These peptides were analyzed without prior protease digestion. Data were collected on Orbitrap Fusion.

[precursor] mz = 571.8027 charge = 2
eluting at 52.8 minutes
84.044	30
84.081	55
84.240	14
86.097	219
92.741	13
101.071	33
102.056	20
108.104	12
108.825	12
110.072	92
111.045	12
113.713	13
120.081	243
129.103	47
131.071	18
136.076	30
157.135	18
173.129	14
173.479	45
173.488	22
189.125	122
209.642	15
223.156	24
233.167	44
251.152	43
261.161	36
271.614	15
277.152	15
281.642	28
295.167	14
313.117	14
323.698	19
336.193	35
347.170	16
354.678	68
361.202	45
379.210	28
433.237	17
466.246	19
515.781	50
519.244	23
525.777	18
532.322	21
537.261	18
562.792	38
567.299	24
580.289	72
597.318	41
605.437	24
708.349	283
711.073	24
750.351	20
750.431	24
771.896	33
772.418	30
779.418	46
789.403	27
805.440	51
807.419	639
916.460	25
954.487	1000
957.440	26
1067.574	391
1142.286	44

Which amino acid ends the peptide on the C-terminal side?
Glycine, G.

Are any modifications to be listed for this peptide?
The answer is no.

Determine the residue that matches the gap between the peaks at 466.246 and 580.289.
Observed difference: 114.043. Matching residue: asparagine (N). Residue mass: 114.043.

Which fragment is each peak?
189.13 [y2 +LG]; 336.19 [y3 +F]; 251.15 [b2 +HL]; 379.21 [b3 +Q]; 466.25 [b4 +S]; 580.29 [b5 +N]; 708.35 [b6 +Q]; 354.68 [b6++]; 807.42 [b7 +V]; 954.49 [b8 +F]; 1067.57 [b9 +L]; 361.20 [b3-H2O]; 281.64 [b5-H2O++]; 789.40 [b7-H2O]; 525.78 [b9-NH3++]; 223.16 [a2]; 779.42 [a7]; 233.17 [internal FL-CO]; 261.16 [internal FL]; 84.04 [Q-NH3 immonium]; 86.10 [L/I immonium]; 101.07 [Q immonium]; 110.07 [H immonium]; 120.08 [F immonium]

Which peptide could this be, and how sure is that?
HLQSNQVFLG (prob. 0.99)

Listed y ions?
y2 and y3.